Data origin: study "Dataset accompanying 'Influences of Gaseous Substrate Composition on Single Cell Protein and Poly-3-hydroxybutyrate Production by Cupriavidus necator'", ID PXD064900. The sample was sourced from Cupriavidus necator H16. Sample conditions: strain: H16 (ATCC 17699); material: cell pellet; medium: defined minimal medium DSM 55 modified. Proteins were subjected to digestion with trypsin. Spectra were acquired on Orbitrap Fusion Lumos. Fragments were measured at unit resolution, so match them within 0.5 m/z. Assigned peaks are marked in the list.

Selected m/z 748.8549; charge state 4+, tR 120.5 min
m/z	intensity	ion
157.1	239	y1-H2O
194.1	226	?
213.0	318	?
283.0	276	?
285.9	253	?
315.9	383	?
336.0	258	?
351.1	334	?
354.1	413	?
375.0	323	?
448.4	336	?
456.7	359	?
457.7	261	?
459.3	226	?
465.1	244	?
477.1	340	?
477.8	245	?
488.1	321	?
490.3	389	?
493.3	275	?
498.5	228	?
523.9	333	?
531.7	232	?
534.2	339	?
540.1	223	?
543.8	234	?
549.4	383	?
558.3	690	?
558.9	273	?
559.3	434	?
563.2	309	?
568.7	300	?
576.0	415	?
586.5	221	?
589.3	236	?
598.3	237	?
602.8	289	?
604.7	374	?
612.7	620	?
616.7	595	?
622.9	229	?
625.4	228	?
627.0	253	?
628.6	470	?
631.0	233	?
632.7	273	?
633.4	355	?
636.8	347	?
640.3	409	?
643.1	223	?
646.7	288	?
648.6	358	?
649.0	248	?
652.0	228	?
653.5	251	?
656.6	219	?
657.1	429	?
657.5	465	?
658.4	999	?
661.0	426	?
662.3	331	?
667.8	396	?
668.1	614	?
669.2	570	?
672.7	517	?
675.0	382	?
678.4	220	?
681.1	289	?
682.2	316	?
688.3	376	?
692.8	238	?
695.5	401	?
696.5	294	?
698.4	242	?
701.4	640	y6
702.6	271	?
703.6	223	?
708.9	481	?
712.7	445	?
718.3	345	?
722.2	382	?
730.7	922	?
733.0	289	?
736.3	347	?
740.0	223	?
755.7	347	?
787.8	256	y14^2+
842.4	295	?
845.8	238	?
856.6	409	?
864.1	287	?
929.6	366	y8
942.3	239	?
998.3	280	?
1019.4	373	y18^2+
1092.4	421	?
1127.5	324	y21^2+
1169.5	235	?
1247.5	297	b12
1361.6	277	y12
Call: GNYGYNAASGEYGDLVEM(+15.99)GVLDPTKVTR (prob. 99%)
Modified residues: oxidation on M18 | Elemental formula: C129H198N34O46S | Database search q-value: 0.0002 | Source protein: Chaperonin GroEL (groEL, Q0KDR7) | Protein positions: 474-501 | Neutral mass: 2991.390 Da | Order not shown by the fragments: G1-A7, A8-G10, E11-Y12, G13-D14, L15-V16, E17-V20, L21-D22, P23-R28